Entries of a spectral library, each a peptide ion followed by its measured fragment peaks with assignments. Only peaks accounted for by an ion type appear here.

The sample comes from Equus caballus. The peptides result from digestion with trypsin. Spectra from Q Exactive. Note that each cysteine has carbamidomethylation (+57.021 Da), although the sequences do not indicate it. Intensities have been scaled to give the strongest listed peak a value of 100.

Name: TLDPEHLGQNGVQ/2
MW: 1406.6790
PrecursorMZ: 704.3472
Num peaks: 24
101.071 16 Imm-Q
102.055 6 Imm-E
110.072 36 Imm-H
130.050 80 y1-NH3+
147.076 75 y1+
172.072 4 int NG
187.144 100 a2+
213.087 3 int DP
215.139 23 b2+
229.118 4 y2-NH3+
246.145 6 y2+
251.150 5 int HL
271.140 3 int NGV
330.166 9 b3+
364.162 14 int PEH
477.245 6 int PEHL
479.189 4 int DPEH
534.268 3 int PEHLG
662.326 6 int PEHLGQ
665.328 5 a6+
693.321 6 b6+
806.404 8 b7+
1078.527 5 y10+
1162.551 7 b11+
Posterior probability: 99%